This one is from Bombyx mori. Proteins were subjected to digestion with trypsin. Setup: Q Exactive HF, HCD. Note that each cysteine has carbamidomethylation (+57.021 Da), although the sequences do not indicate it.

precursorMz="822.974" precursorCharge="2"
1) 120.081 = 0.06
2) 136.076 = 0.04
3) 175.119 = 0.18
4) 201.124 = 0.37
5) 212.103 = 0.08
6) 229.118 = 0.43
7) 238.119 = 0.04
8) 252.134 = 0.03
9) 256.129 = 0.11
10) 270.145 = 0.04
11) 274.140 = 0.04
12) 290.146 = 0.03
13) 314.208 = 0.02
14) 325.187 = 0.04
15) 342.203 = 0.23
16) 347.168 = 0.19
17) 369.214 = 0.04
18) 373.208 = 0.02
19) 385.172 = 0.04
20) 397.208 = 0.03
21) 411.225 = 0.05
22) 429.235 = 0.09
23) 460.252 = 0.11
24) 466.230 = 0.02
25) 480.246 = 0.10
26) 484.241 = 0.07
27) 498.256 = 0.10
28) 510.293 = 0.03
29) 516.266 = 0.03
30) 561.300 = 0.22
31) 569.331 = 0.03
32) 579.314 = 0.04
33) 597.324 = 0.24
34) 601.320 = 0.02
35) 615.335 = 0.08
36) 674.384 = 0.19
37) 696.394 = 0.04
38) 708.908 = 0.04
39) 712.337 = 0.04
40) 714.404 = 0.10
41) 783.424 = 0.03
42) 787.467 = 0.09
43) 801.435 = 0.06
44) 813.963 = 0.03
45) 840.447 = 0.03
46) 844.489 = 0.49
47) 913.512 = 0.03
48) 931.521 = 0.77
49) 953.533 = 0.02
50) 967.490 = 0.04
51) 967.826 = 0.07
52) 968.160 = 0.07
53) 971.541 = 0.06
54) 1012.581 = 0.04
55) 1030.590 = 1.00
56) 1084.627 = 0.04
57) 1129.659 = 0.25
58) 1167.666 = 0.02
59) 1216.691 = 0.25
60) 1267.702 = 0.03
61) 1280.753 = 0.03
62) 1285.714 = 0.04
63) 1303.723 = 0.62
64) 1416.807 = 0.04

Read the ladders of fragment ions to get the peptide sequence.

The precursor appears at m/z 822.974 with charge 2+; its neutral mass is 1643.933 Da.

y-ion series, C-terminus onward, starting at 19.018 (water plus a proton):
y1 175.119: +156.101 = R
y2 290.146: +115.027 = D
y3 347.168: +57.022 = G
y4 460.252: +113.084 = L/I
y5 561.300: +101.048 = T
y6 674.384: +113.084 = L/I
y7 787.467: +113.083 = L/I
y8 844.489: +57.022 = G
y9 931.521: +87.032 = S
y10 1030.590: +99.069 = V
y11 1129.659: +99.069 = V
y12 1216.691: +87.032 = S
y13 1303.723: +87.032 = S
y14 1416.807: +113.084 = L/I
The whole peptide (MH+) lies 228.13 above the last y ion, matching residues left unassigned

b series from the N-terminal end, starting value H+ (1.007):
b2 229.118: +228.111 = tentatively D + L/I, or E + V, or M + P, order unknown
b3 342.203: +113.085 = L/I
b4 429.235: +87.032 = S
b5 516.266: +87.031 = S
b6 615.335: +99.069 = V
b7 714.404: +99.069 = V
b8 801.435: +87.031 = S
b10 971.541: +170.106 = tentatively A + V, or G + L/I, order unknown
b11 1084.627: +113.086 = L/I

Together the steps give <228.111>LSSVVSGLLTLGDR, with each open stretch written as its mass. Each L may be isoleucine.

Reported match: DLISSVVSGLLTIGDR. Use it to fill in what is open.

228.111: DL, 228.111 by calculation
The peptide's calculated mass is 1643.909 Da.

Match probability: 99%
Peaks accounted for: y1 175.119 | a2 201.124 | b2 229.118 | int. SSV-H2O 256.129 | int. SSV 274.140 | y2 290.146 | a3 314.208 | b3 342.203 | y3 347.168 | int. SSVV 373.208 | b4-H2O 411.225 | b4 429.235 | y4 460.252 | b5-H2O 498.256 | b5 516.266 | y5 561.300 | b6-H2O 597.324 | b6 615.335 | y6 674.384 | b7-H2O 696.394 | y14(2+) 708.908 | b7 714.404 | b8-H2O 783.424 | y7 787.467 | b8 801.435 | precursor-H2O(2+) 813.963 | b9-H2O 840.447 | y8 844.489 | y9-H2O 913.512 | y9 931.521 | b10-H2O 953.533 | b10 971.541 | y10-H2O 1012.581 | y10 1030.590 | b11 1084.627 | y11 1129.659 | b12-H2O 1167.666 | y12 1216.691 | b13-H2O 1280.753 | y13-H2O 1285.714 | y13 1303.723 | y14 1416.807